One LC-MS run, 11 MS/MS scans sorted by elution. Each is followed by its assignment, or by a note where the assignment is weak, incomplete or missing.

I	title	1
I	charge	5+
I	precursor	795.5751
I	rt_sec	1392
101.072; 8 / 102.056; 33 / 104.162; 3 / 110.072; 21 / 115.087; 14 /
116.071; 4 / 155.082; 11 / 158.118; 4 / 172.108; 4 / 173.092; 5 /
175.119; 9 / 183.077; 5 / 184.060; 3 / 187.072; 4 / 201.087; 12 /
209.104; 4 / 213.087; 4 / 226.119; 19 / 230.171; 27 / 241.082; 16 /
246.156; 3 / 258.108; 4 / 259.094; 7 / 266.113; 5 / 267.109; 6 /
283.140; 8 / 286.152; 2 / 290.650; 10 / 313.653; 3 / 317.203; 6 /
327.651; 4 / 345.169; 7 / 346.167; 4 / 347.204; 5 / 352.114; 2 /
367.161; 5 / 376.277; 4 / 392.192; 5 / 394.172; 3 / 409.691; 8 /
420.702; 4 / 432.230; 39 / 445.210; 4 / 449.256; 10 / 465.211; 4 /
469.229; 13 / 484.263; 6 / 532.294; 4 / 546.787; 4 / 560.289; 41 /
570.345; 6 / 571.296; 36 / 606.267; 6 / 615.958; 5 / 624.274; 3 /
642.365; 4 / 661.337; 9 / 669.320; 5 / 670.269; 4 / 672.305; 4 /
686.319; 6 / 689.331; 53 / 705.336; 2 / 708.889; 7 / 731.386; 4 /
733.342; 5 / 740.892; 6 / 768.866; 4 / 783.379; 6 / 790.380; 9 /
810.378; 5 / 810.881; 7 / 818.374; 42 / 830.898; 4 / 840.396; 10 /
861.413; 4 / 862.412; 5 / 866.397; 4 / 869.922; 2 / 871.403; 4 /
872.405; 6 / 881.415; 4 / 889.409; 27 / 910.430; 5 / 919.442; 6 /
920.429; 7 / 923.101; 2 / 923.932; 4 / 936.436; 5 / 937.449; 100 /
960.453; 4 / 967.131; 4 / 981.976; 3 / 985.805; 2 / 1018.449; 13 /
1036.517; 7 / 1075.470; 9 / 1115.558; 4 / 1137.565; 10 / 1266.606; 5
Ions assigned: 175.119: y1 +R, 246.156: y2 +A, 347.204: y3 +T, 484.263: y4 +H, 571.296: y5 +S, 286.152: y5^2+, 686.319: y6 +D, 783.379: y7 +P, 392.192: y7^2+, 840.396: y8 +G, 420.702: y8^2+, 937.449: y9 +P, 469.229: y9^2+, 1036.517: y10 +V, 1137.565: y11 +T, 1266.606: y12 +E, 936.436: y18^2+, 985.805: y26^3+, 317.203: b1 +[TMT6plex]-S, 432.230: b2 +D, 560.289: b3 +Q, 689.331: b4 +E, 818.374: b5 +E, 889.409: b6 +A, 1018.449: b7 +E, 1075.470: b8 +G, 919.442: y9-18, 920.429: y9-17, 672.305: b4-17, 871.403: b6-18, 532.294: a3, 661.337: a4, 790.380: a5, 861.413: a6, 155.082: int(GP), 173.092: int(TA), 183.077: int(EA-18), 187.072: int(EG), 201.087: int(EA), 209.104: int(AH), 213.087: int(PD), 226.119: int(PQ), 241.082: int(EE-18), 258.108: int(QE), 259.094: int(EE), 267.109: int(HE), 283.140: int(GPQ), 367.161: int(PGPD), 570.345: int(DK[TMT6plex]P), 606.267: int(PDGQAH), 670.269: int(PQAEED), 101.072: immonium Q, 102.056: immonium E, 110.072: immonium H, 230.171: cleaved tag, 862.412: a6 M+1, 872.405: b6-18 M+1
Suggested sequence: [TMT6plex]-SDQEEAEGPQAEEDK[TMT6plex]PDGQAHETVPGPDSHTAR selected as M+1
Estimated confidence: moderate
Alternatives: [TMT6plex]-SDQEEAEGPQAEEDK[TMT6plex]PDGQ[Deamidated]AHETVPGPDSHTAR - very low; [TMT6plex]-SDQEEAEGPQ[Deamidated]AEEDK[TMT6plex]PDGQAHETVPGPDSHTAR - very low
Protein's organism: Mus musculus

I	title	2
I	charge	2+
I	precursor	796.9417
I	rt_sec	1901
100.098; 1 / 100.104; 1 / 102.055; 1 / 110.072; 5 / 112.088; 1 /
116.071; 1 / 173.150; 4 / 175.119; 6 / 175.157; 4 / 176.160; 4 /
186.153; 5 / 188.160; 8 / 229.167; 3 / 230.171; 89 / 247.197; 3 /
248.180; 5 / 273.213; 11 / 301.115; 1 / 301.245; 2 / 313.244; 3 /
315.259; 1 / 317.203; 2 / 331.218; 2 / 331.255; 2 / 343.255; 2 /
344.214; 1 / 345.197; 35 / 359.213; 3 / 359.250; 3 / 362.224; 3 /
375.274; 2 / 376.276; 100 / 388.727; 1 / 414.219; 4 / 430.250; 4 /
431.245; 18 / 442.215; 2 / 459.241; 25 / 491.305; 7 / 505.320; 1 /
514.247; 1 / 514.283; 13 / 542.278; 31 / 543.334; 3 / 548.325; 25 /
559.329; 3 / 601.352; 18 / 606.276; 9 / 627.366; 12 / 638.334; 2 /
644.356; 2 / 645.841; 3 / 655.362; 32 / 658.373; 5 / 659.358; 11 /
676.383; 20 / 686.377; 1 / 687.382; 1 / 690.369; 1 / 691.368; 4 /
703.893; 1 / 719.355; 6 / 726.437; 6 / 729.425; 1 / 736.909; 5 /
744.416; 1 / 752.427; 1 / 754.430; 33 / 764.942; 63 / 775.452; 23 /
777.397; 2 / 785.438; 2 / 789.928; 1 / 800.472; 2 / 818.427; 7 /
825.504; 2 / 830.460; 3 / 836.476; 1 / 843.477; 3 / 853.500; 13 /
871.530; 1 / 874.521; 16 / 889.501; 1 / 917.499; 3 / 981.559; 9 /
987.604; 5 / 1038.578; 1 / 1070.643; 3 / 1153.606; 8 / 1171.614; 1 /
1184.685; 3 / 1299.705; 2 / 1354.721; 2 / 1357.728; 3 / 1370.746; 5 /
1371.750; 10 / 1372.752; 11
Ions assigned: 376.276: y1 +K[TMT6plex], 491.305: y2 +D, 548.325: y3 +G, 676.383: y4 +Q, 775.452: y5 +V, 874.521: y6 +V, 987.604: y7 +I, 345.197: b1 +[TMT6plex]-N[Deamidated], 459.241: b2 +N, 606.276: b3 +M[Oxidation], 719.355: b4 +I, 818.427: b5 +V, 917.499: b6 +V, 359.250: y1-17, 658.373: y4-18, 659.358: y4-17, 1070.643: y8-64, 1184.685: y9-64, 442.215: b2-17, 542.278: b3-64, 655.362: b4-64, 754.430: b5-64, 853.500: b6-64, 981.559: b7-64, 1038.578: b8-64, 1153.606: b9-64, 317.203: a1, 431.245: a2, 691.368: a4, 889.501: a6, 764.942: precursor-64^2+, 301.115: int(QGD), 230.171: cleaved tag
Suggested sequence: [TMT6plex]-N[Deamidated]NM[Oxidation]IVVQGDK[TMT6plex]
Estimated confidence: high
Alternatives: [TMT6plex]-NN[Deamidated]M[Oxidation]IVVQGDK[TMT6plex] - very low
Mods: a TMT 6/10/11-plex tag on the N-terminus, deamidation on N1, oxidation on M3 and a TMT 6/10/11-plex tag on K10
Protein's organism: Mus musculus
Order taken from the database: none

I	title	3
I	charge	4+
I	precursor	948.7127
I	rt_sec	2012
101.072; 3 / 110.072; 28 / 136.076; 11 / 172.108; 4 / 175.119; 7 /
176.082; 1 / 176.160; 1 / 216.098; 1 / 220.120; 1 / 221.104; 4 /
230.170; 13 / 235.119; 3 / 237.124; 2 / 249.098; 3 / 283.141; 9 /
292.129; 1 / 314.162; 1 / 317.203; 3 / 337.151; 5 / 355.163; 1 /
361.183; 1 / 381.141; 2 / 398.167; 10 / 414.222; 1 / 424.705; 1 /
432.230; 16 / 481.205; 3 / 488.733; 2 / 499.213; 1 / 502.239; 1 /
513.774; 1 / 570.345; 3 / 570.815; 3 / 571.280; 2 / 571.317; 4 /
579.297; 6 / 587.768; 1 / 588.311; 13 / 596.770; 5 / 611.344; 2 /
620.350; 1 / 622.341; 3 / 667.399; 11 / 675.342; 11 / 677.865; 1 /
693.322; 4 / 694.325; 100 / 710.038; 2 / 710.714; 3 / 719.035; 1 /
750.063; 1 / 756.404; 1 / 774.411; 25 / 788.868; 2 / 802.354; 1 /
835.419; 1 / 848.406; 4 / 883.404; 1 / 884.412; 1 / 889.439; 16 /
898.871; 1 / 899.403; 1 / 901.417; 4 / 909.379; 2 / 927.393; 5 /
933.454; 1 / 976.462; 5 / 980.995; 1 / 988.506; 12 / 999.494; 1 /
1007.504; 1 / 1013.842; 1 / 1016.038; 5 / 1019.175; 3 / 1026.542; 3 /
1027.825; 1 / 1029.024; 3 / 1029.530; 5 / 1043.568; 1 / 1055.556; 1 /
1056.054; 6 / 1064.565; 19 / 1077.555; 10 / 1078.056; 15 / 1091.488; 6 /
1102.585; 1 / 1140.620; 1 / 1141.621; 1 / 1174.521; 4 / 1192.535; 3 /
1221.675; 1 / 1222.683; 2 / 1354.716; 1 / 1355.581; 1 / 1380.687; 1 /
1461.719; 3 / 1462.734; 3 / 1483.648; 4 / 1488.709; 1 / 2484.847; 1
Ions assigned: 175.119: y1 +R, 588.311: y5, 675.342: y6 +S, 774.411: y7 +V, 889.439: y8 +D, 988.506: y9 +V, 317.203: b1 +[TMT6plex]-S, 432.230: b2 +D, 579.297: b3 +F, 694.325: b4 +D, 848.406: b6 +PG, 976.462: b7 +Q, 1091.488: b8 +D, 1192.535: b9 +T, 1483.648: b11 +YQ, 237.124: y4-18^2+, 571.280: y5-17, 756.404: y7-18, 980.995: y16-17^2+, 1029.024: y17-18^2+, 1029.530: y17-17^2+, 1078.056: y18-17^2+, 414.222: b2-18, 1174.521: b9-18, 802.354: b12-17^2+, 899.403: b14-17^2+, 216.098: int(SQ), 235.119: int(HP), 283.141: int(PGQ), 292.129: int(YQ), 398.167: int(DPGQ), 499.213: int(PGQDT), 570.345: int(PK[TMT6plex]D), 667.399: int(PPK[TMT6plex]D), 101.072: immonium Q, 110.072: immonium H, 136.076: immonium Y, 230.170: cleaved tag
Suggested sequence: [TMT6plex]-SDFDPGQDTYQHPPK[TMT6plex]DSSGQ[Deamidated]R[Deamidated]VDVSPTSQR
Estimated confidence: moderate
Alternatives: [TMT6plex]-SDFDPGQDTYQHPPK[TMT6plex]DSSGQ[Deamidated]RVDVSPTSQR selected as M+1 - very low
Protein's organism: Mus musculus

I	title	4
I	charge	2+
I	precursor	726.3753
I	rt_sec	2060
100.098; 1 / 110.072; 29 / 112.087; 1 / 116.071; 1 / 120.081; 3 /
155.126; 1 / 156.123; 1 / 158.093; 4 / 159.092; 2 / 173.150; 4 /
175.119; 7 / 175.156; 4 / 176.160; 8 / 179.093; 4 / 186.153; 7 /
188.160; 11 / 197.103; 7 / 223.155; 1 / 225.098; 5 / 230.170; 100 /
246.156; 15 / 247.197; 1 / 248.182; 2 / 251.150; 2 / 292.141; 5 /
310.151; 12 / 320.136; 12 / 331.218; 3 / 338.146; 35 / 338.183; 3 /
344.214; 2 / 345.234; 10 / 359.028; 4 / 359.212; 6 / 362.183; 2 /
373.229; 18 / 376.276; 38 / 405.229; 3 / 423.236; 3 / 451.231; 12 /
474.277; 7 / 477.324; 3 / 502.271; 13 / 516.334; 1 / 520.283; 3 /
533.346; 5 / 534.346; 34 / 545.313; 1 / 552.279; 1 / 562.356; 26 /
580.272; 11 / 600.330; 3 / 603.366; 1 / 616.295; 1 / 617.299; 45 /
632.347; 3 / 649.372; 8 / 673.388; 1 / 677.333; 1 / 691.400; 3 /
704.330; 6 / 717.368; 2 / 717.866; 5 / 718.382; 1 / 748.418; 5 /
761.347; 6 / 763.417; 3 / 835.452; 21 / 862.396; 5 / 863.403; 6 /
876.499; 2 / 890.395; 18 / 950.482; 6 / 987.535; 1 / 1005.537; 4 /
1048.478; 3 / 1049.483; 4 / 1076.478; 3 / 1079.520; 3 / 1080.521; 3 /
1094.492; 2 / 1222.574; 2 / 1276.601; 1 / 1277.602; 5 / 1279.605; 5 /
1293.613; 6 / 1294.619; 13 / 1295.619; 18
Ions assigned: 376.276: y1 +K[TMT6plex], 562.356: y2 +W, 691.400: y3 +E, 748.418: y4 +G, 835.452: y5 +S, 950.482: y6 +D, 1079.520: y7 +E, 373.229: b1 +[TMT6plex]-E[Methyl], 502.271: b2 +E, 617.299: b3 +D, 704.330: b4 +S, 761.347: b5 +G, 890.395: b6 +E, 1076.478: b7 +W, 673.388: y3-18, 345.234: a1, 474.277: a2, 862.396: a6, 1048.478: a7, 717.368: precursor-18^2+, 717.866: precursor-17^2+, 159.092: immonium W, 230.170: cleaved tag, 1049.483: a7 M+1, 1080.521: y7 M+1
Suggested sequence: [TMT6plex]-E[Methyl]EDSGEWK[TMT6plex]
Estimated confidence: high
Mods: a TMT 6/10/11-plex tag on the N-terminus, methylation on E1 and a TMT 6/10/11-plex tag on K8
Protein's organism: Mus musculus
Order taken from the database: none

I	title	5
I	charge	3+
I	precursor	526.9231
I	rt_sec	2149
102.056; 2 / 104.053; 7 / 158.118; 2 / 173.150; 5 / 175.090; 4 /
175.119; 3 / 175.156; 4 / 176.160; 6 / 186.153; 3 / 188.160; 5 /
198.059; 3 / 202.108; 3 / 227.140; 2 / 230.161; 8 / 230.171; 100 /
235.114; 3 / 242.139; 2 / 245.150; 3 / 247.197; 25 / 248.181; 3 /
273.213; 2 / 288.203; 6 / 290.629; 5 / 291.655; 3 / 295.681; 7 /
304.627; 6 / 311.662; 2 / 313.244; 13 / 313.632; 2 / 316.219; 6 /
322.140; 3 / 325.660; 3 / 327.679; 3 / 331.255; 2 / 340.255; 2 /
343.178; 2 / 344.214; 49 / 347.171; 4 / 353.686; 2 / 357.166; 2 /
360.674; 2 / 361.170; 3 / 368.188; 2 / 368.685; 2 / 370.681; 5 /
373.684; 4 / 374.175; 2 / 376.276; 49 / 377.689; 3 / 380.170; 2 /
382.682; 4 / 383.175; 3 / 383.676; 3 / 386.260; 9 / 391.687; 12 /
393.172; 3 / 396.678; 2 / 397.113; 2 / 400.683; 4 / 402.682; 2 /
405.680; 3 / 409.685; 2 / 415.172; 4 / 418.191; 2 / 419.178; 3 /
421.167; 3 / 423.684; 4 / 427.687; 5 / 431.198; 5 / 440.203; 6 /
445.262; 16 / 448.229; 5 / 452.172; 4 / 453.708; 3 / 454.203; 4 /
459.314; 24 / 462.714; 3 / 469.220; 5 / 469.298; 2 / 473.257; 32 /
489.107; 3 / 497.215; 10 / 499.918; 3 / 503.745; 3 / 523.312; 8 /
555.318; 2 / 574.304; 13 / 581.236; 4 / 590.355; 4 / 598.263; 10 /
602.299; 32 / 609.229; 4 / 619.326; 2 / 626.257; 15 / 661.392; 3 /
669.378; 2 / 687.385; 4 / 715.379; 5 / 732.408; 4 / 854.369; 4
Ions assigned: 376.276: y1 +K[TMT6plex], 523.312: y2 +M[Oxidation], 327.679: y3^2+ +M, 344.214: b1 +[TMT6plex]-N, 473.257: b2 +E, 626.257: b3 +E[Cation:Al], 854.369: b5 +LD, 459.314: y2-64, 590.355: y3-64, 295.681: y3-64^2+, 661.392: y4-64, 609.229: b3-17, 316.219: a1, 445.262: a2, 598.263: a3, 431.198: int(LDAM), 102.056: immonium E, 104.053: immonium M, 230.171: cleaved tag
Suggested sequence: [TMT6plex]-NEELDAMM[Oxidation]K[TMT6plex] and an aluminium ion in place of three protons (+23.958 Da), position not fixed by the fragments
Estimated confidence: high

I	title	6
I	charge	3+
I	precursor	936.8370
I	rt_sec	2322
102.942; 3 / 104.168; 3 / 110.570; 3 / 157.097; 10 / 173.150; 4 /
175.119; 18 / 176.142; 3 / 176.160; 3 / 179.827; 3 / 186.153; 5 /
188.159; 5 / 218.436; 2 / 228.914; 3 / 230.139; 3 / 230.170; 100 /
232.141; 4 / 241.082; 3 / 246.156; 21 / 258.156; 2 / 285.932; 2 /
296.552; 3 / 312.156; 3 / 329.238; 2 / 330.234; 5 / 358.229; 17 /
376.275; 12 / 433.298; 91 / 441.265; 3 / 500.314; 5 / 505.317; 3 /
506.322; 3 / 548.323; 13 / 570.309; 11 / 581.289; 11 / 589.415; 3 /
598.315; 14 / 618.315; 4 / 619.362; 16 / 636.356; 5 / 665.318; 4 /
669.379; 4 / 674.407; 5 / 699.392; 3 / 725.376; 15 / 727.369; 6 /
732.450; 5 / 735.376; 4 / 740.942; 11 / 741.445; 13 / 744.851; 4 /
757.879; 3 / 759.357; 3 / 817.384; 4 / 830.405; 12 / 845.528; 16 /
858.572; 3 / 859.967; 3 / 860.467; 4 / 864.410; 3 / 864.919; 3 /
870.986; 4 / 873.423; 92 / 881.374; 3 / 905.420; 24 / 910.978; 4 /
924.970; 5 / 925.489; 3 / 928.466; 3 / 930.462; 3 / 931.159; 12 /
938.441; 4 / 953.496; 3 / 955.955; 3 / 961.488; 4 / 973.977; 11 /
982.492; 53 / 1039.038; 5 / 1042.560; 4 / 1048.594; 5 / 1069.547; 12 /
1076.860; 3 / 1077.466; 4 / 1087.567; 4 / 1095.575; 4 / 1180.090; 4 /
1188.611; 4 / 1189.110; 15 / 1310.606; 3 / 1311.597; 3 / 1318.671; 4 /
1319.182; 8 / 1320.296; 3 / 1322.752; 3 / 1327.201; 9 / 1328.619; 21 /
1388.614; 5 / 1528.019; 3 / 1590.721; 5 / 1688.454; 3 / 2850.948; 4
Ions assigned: 376.275: y1 +K[TMT6plex], 433.298: y2 +G, 548.323: y3 +D, 619.362: y4 +A, 732.450: y5 +I, 845.528: y6 +I, 740.942: y9^2+ +K[TMT6plex]YD, 598.315: b3 +[TMT6plex]-RD[Dehydrated]D, 1069.547: b7, 1328.619: b10 +SGD, 924.970: b12^2+ +K[TMT6plex]Y, 982.492: b13^2+ +D, 1039.038: b14^2+ +I, 1095.575: b15^2+ +I, 1188.611: b17^2+ +AD, 581.289: b3-17, 1310.606: b10-18, 1311.597: b10-17, 973.977: b13-17^2+, 1180.090: b17-17^2+, 931.159: precursor-17^3+, 636.356: int(DK[TMT6plex]Y), 230.170: cleaved tag, 741.445: y9^2+ M+1
Suggested sequence: [TMT6plex]-RD[Dehydrated]DQTLESGDK[TMT6plex]YDIIADGK[TMT6plex]
Estimated confidence: low
Alternatives: [TMT6plex]-RDD[Dehydrated]QTLESGDK[TMT6plex]YDIIADGK[TMT6plex] - low
Protein's organism: Mus musculus

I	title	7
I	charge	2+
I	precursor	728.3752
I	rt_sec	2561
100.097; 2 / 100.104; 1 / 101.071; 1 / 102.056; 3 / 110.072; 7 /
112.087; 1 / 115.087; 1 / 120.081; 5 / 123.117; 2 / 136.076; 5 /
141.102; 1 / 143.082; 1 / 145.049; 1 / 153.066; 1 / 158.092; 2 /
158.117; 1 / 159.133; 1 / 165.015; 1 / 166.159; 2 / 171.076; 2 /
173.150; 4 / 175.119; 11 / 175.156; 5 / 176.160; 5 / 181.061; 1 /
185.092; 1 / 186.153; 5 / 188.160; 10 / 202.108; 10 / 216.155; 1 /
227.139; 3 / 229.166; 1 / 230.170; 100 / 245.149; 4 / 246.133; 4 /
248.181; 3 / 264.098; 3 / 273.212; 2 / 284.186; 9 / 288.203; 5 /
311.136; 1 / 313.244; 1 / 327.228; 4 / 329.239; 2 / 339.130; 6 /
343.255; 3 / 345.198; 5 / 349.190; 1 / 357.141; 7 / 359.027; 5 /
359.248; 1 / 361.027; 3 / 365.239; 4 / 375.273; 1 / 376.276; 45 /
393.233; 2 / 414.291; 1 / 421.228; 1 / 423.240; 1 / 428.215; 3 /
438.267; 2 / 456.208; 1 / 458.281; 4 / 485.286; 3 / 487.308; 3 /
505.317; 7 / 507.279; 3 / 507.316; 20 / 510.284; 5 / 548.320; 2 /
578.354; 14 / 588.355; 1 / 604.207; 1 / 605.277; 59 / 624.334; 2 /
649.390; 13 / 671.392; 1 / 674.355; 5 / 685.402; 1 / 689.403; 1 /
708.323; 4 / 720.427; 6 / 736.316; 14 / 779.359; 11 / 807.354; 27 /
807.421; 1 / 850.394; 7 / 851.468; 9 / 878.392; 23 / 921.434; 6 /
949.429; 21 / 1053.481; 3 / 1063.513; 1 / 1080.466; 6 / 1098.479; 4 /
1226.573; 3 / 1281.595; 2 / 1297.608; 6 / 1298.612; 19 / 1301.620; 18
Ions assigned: 376.276: y1 +K[TMT6plex], 507.316: y2 +M, 578.354: y3 +A, 649.390: y4 +A, 720.427: y5 +A, 851.468: y6 +M, 1063.513: y8 +D[Dehydrated]D, 393.233: b1 +[TMT6plex]-Y, 605.277: b3 +D[Dehydrated]D, 736.316: b4 +M, 807.354: b5 +A, 878.392: b6 +A, 949.429: b7 +A, 1080.466: b8 +M, 359.248: y1-17, 365.239: a1, 708.323: a4, 779.359: a5, 850.394: a6, 921.434: a7, 115.087: int(AA-28), 143.082: int(AA), 136.076: immonium Y, 230.170: cleaved tag
Suggested sequence: [TMT6plex]-YD[Dehydrated]DMAAAMK[TMT6plex]
Estimated confidence: low
Alternatives: [TMT6plex]-YDD[Dehydrated]MAAAMK[TMT6plex] - low

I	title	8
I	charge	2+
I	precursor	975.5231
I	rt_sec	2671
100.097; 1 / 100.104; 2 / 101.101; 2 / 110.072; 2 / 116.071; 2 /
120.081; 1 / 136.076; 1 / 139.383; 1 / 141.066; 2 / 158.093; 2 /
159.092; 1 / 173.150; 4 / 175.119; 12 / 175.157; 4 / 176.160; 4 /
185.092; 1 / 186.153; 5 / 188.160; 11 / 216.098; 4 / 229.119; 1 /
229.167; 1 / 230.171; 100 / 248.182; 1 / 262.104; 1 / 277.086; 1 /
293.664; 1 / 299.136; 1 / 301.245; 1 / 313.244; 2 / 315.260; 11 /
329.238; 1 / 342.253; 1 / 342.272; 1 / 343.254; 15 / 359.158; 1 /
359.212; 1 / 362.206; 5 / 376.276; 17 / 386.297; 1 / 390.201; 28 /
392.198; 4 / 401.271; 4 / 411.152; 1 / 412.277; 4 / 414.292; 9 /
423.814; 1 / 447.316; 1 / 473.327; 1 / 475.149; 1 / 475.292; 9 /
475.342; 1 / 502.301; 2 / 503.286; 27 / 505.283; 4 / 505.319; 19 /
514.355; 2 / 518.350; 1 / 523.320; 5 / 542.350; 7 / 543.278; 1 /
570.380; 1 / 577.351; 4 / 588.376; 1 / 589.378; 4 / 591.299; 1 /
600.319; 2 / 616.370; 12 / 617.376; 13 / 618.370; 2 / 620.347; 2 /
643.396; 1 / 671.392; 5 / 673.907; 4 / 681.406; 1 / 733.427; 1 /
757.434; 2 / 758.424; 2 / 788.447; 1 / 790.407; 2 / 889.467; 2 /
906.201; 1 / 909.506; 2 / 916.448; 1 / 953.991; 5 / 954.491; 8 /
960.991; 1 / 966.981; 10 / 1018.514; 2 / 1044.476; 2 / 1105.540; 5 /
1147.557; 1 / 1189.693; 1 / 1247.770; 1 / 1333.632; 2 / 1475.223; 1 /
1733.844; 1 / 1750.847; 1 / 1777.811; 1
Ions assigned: nothing assigned
Suggested sequence: no confident match

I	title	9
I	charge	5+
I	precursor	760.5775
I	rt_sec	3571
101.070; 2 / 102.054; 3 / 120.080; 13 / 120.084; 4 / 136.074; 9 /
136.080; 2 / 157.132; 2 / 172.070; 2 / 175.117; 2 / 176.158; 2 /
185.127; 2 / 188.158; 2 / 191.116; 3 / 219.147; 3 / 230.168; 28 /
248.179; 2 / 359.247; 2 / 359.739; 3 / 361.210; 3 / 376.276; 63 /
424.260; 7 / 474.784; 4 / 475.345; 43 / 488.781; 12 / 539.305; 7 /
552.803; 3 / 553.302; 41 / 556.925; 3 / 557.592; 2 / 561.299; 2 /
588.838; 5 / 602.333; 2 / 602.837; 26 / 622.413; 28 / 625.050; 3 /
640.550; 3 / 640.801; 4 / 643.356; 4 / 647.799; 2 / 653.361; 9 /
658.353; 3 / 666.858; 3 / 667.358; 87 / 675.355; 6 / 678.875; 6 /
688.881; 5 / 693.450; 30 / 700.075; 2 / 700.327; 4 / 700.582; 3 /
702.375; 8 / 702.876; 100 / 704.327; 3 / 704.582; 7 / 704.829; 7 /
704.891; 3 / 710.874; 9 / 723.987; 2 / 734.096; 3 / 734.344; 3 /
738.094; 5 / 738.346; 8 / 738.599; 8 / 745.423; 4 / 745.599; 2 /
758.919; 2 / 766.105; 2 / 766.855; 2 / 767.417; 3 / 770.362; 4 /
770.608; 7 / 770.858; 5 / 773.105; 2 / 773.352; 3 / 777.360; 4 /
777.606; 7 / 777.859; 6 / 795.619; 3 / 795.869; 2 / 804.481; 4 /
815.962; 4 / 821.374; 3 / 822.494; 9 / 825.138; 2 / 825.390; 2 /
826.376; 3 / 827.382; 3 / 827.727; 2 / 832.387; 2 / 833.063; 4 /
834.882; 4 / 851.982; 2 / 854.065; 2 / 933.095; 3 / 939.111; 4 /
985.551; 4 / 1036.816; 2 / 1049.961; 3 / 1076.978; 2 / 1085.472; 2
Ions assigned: nothing assigned
Suggested sequence: none found

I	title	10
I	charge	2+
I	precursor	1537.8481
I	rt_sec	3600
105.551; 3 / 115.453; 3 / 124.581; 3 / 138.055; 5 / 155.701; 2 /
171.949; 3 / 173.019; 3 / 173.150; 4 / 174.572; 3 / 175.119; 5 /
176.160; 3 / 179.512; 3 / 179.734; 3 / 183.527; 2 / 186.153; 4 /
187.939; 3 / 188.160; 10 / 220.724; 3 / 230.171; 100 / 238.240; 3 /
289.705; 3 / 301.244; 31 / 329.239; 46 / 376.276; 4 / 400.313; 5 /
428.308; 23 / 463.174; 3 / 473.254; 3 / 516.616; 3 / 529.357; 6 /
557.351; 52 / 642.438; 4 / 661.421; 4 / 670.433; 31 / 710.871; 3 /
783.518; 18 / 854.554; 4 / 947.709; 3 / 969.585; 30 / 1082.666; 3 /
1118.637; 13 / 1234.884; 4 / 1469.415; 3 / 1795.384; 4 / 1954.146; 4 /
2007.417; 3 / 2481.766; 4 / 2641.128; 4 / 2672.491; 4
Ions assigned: 175.119: y1 +R, 661.421: y3 +K[TMT6plex]E, 1118.637: y7, 329.239: b1 +[TMT6plex]-V, 428.308: b2 +V, 557.351: b3 +E, 670.433: b4 +L, 783.518: b5 +L, 854.554: b6 +A, 969.585: b7 +D, 1082.666: b8 +I, 301.244: a1, 400.313: a2, 529.357: a3, 642.438: a4, 230.171: cleaved tag
Suggested sequence: [TMT6plex]-VVELLADIVQNSSLEDSQIEK[TMT6plex]ER selected as M+2
Estimated confidence: high
Mods: a TMT 6/10/11-plex tag on the N-terminus and a TMT 6/10/11-plex tag on K21
Protein's organism: Mus musculus
Order taken from the database: V9-D16, S17-E20, K21-E22

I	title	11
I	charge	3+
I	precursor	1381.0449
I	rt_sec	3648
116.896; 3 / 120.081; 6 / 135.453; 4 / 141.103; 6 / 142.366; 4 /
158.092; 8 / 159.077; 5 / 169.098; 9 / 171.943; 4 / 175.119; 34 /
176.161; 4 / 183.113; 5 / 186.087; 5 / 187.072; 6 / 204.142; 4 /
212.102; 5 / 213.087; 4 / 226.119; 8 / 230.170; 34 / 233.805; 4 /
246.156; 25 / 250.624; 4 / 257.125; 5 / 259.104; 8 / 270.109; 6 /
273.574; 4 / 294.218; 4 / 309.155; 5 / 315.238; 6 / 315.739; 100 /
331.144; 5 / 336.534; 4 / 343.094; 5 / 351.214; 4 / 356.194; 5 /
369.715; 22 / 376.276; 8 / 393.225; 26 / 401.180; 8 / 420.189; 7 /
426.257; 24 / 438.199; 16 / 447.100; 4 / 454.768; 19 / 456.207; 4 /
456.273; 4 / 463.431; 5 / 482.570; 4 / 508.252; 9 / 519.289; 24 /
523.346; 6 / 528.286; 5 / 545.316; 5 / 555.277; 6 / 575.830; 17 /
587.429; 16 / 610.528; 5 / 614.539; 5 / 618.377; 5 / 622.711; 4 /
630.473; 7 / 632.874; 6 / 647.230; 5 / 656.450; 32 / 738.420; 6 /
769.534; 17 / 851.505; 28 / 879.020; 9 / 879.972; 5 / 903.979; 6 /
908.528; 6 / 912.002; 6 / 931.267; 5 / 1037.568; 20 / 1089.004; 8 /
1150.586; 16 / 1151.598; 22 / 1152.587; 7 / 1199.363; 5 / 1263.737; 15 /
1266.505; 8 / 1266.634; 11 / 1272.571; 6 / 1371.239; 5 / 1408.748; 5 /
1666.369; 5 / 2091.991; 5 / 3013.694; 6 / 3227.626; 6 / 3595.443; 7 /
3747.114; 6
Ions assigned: 175.119: y1 +R, 246.156: y2 +A, 393.225: y3 +F, 508.252: y4 +D, 1150.586: y10, 587.429: b1 +[TMT6plex]-K[TMT6plex], 294.218: b1^2+, 738.420: b2 +C[Trioxidation], 369.715: b2^2+, 851.505: b3 +L, 426.257: b3^2+, 908.528: b4 +G, 454.768: b4^2+, 1037.568: b5 +E, 519.289: b5^2+, 575.830: b6^2+ +L, 1263.737: b7 +I, 912.002: b12^2+, 158.092: y1-17, 226.119: int(PAG), 257.125: int(NAA), 331.144: int(VC[Carbamidomethyl]A), 356.194: int(AANV), 456.207: int(PAGTE), 555.277: int(PAGTEV), 120.081: immonium F, 230.170: cleaved tag, 1151.598: y10 M+1
Suggested sequence: [TMT6plex]-K[TMT6plex]C[Trioxidation]LGELIC[Carbamidomethyl]TLNAANVPAGTEVVC[Carbamidomethyl]APPTAYIDFAR
Estimated confidence: low

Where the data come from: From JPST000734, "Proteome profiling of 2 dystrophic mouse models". The biological source of the sample is Mus musculus. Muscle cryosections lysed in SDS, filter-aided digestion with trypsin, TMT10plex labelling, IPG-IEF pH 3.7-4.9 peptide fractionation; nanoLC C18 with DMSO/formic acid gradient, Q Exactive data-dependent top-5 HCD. Experimental condition: strain: C57BL/6 background; material: tibialis anterior muscle; health: mixed: healthy and Duchenne muscular dystrophy models; multiplexed genotypes: wild type, mdx, mdx52 (3 mice each); fraction: IEF fraction 24. Enzymatic digestion was performed using trypsin. The peptide ions were fragmented by HCD; the mass spectrometer was Q Exactive.